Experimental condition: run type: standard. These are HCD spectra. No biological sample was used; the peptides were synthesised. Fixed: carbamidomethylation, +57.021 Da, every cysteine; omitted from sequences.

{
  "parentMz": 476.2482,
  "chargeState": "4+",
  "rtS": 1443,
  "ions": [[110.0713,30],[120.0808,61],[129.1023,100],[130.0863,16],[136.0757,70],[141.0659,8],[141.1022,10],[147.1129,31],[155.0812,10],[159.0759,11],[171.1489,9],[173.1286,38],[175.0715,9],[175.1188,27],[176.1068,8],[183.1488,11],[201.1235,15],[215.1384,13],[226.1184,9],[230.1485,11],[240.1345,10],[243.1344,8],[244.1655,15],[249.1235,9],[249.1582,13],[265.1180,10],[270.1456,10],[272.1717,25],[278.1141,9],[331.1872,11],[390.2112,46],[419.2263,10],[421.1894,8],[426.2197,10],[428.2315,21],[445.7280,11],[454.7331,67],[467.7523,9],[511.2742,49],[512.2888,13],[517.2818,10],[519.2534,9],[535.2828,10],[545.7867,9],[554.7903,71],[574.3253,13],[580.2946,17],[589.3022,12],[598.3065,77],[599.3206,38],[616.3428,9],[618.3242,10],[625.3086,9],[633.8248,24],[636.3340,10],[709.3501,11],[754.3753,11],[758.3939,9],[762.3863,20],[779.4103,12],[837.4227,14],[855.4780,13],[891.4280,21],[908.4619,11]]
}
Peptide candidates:
1. TKFTGTASSIEYSTRPR (0.99)
Formula: C82H132N24O28
Calculated mass: 1900.9643 Da
Explained intensity: 65%
Backbone bonds with an ion: 10 of 16
Measured neutral mass: 1900.964 Da
Peak identities: 175.1188 -> y1 +R; 272.1717 -> y2 +P; 779.4103 -> y6; 390.2112 -> y6++; 908.4619 -> y7 +E; 454.7331 -> y7++; 511.2742 -> y8++ +I; 554.7903 -> y9++ +S; 598.3065 -> y10++ +S; 633.8248 -> y11++ +A; 230.1485 -> b2 +TK; 535.2828 -> b5 +FTG; 636.3340 -> b6 +T; 512.2888 -> y4-NH3; 599.3206 -> y5-NH3; 762.3863 -> y6-NH3; 891.4280 -> y7-NH3; 445.7280 -> y7-H2O++; 545.7867 -> y9-H2O++; 589.3022 -> y10-H2O++; 625.3086 -> y11-NH3++; 754.3753 -> y14-H2O++; 517.2818 -> b5-H2O; 618.3242 -> b6-H2O; 141.0659 -> internal TG-H2O; 159.0759 -> internal TG; 173.1286 -> internal SI-CO; 175.0715 -> internal SS; 201.1235 -> internal SI; 215.1384 -> internal IE-CO; 243.1344 -> internal IE; 249.1235 -> internal FT; 120.0808 -> F immonium; 136.0757 -> Y immonium